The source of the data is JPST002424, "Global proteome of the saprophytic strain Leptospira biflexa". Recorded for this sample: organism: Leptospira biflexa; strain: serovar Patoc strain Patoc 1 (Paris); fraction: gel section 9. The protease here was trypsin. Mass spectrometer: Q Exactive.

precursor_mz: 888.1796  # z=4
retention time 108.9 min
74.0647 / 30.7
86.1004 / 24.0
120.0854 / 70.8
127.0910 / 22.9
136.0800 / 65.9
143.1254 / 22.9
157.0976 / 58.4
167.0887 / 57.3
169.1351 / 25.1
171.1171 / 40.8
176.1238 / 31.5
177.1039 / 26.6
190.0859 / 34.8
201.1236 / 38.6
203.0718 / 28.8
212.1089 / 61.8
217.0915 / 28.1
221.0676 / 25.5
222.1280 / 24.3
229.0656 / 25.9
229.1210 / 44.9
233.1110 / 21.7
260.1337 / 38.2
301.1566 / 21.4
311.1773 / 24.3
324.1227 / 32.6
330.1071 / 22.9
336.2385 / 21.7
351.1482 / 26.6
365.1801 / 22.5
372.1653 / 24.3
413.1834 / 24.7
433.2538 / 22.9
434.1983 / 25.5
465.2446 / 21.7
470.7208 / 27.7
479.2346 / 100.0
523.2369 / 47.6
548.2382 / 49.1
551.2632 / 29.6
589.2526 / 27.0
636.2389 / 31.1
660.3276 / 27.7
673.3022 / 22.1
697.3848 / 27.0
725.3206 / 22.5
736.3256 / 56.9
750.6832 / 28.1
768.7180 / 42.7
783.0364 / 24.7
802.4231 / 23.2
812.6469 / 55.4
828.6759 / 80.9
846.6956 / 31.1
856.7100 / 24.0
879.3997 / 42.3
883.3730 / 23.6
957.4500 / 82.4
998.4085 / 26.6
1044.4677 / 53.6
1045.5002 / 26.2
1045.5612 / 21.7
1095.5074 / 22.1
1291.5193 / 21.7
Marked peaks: 957.4500 = y8, 479.2346 = y8^2, 1044.4677 = y9, 589.2526 = b5, 736.3256 = b6, 883.3730 = b7, 998.4085 = b8, 673.3022 = b11^2, 470.7208 = y8-NH3^2, 1045.5002 = b18-H2O^2
Assignment: KEESDFFDLAYSDKPSFTDLAVSPNSTYGYR - 0.60
Neutral mass: 3548.689 Da